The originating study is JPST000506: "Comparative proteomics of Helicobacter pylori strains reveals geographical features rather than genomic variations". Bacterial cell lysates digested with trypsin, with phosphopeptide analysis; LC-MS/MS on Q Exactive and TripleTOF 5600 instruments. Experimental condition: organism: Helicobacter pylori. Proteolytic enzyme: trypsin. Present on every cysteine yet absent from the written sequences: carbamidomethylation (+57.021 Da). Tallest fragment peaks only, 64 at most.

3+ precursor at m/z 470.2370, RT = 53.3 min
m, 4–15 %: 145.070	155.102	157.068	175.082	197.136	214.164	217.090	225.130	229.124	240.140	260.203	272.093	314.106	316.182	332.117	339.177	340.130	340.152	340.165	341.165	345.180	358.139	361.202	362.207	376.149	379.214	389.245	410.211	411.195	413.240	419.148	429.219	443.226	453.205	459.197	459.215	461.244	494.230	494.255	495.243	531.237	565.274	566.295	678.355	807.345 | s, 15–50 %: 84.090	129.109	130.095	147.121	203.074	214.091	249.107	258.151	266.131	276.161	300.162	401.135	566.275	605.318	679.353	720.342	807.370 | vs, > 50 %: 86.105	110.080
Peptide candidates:
#1 ISGSSGLSDSEIEK: 90%
Error: +11.5 ppm
Intensity explained: 16%
Protein match: Chaperone protein DnaK (dnaK, P55994)
Location: 495-508
Species: Helicobacter pylori
Neutral mass: 1407.689 Da
Order not shown by the fragments: I1-G3, S5-L7, S10-E11, E13-K14
Assignments: b3-H2O (240.140), b3 (258.151), y2 (276.161), b4 (345.180), y3 (389.245), y5 (605.318), y6 (720.342), y7 (807.370)